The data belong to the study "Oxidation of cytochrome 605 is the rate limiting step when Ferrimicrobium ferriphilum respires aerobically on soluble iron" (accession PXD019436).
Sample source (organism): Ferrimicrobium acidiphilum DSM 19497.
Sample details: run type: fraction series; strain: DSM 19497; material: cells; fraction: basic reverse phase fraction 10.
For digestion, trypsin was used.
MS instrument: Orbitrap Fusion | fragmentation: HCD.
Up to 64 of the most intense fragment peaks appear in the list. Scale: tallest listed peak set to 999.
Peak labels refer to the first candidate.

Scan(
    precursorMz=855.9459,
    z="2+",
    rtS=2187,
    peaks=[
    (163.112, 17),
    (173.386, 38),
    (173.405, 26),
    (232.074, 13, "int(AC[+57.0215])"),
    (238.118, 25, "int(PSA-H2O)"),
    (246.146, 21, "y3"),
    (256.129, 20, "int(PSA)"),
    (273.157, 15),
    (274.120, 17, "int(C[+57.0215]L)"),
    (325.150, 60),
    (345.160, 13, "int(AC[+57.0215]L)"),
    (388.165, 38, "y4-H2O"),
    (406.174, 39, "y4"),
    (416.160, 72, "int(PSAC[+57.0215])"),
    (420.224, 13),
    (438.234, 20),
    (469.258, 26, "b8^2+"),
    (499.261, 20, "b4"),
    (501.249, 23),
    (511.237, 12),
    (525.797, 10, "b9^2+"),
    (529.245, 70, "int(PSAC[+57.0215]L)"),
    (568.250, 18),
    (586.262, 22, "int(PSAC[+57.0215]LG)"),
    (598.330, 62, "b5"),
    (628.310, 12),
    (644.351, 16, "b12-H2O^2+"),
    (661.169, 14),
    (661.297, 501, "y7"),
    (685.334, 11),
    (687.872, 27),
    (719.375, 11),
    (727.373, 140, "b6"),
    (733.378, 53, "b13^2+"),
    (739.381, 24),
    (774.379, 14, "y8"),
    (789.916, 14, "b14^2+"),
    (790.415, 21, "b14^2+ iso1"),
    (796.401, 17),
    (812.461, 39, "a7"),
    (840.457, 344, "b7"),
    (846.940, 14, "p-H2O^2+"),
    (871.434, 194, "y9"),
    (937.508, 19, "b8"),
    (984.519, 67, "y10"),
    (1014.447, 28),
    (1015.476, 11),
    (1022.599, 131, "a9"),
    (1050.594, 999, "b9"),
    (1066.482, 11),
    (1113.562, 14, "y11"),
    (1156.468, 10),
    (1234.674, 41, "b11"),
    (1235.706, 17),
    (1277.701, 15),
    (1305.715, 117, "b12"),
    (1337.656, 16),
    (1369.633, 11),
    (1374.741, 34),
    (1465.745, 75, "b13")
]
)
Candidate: RENVVELPIPSAC[+57.0215]LGG
Confidence: high
Calculated mass: 1709.8771 Da | Backbone bonds with an ion: 10 of 15 | Order not fixed by the main ion series: R1-V4, P10-S11